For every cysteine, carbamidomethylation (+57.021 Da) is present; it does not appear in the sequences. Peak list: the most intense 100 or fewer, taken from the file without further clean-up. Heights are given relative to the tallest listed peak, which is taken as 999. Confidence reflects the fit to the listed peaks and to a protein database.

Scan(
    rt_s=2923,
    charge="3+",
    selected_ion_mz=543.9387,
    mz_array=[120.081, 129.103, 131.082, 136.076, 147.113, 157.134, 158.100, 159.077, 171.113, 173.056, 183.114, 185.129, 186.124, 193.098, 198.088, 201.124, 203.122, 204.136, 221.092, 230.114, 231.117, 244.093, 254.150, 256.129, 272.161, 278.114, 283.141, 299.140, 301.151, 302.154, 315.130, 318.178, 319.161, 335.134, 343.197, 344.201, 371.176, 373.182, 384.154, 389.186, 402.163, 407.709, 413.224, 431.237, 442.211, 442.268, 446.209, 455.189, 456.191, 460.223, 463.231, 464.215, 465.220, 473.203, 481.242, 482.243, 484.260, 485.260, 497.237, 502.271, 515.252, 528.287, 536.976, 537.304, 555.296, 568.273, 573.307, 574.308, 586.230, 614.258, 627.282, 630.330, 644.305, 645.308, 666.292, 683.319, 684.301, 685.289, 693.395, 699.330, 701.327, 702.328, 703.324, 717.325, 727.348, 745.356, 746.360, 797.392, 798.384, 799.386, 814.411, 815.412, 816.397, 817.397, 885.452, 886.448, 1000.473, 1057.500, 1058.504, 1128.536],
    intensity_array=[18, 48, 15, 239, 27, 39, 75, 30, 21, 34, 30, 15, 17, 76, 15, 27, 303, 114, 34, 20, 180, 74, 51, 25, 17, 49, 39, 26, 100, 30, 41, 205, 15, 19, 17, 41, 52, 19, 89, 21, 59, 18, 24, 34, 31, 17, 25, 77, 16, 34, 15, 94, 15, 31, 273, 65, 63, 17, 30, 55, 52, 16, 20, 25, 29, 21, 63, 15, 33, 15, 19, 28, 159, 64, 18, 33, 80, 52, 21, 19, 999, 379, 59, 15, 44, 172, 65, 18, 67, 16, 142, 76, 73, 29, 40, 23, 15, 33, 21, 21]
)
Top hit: MVLSAAGDALGYYNGK - 99%
Elemental formula: C72H112N18O23S
Bond coverage: 14 of 15
Protein: ADP-ribosylhydrolase ARH1 (ADPRH, P54922)
Order taken from the database: M1-V2
Matched peaks: y1-H2O+ (129.10); int SA-CO (131.08); imm Y (136.08); y1+ (147.11); int AL-CO (157.13); int SA (159.08); int LG (171.11); int GD (173.06); int LS-H2O (183.11); int AL (185.13); y2-H2O+ (186.12); int GY-CO (193.10); int LS (201.12); a2+ (203.12); y2+ (204.14); int GY (221.09); int SAA (230.11); b2+ (231.12); int AGD (244.09); int LSA-H2O (254.15); int LSA (272.16); int YN (278.11); y3-NH3+ (301.15); y3-NH3+ iso1 (302.15); int AAGD (315.13); y3+ (318.18); int YNG (335.13); int LSAA (343.20); b3+ (344.20); int GYY (384.15); y7++ (407.71); b4-H2O+ (413.22); b4+ (431.24); y4-H2O+ (463.23); y4-NH3+ (464.22); y4-NH3+ iso1 (465.22); y4+ (481.24); y4+ iso1 (482.24); b5-H2O+ (484.26); b5-H2O+ iso1 (485.26); int LGYY (497.24); b5+ (502.27); b6-H2O+ (555.30); b6+ (573.31); b6+ iso1 (574.31); y5-NH3+ (627.28); b7+ (630.33); y5+ (644.31); y5+ iso1 (645.31); y6-NH3+ (684.30); y6+ (701.33); y6+ iso1 (702.33); b8-H2O+ (727.35); b8+ (745.36); b8+ iso1 (746.36); y7-NH3+ (797.39); b9-H2O+ (798.38); b9-H2O+ iso1 (799.39); y7+ (814.41); y7+ iso1 (815.41); b9+ (816.40); b9+ iso1 (817.40); y8+ (885.45); y8+ iso1 (886.45); y9+ (1000.47); y10+ (1057.50); y10+ iso1 (1058.50); y11+ (1128.54)

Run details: The sample under study is from Homo sapiens. Fragmentation = HCD.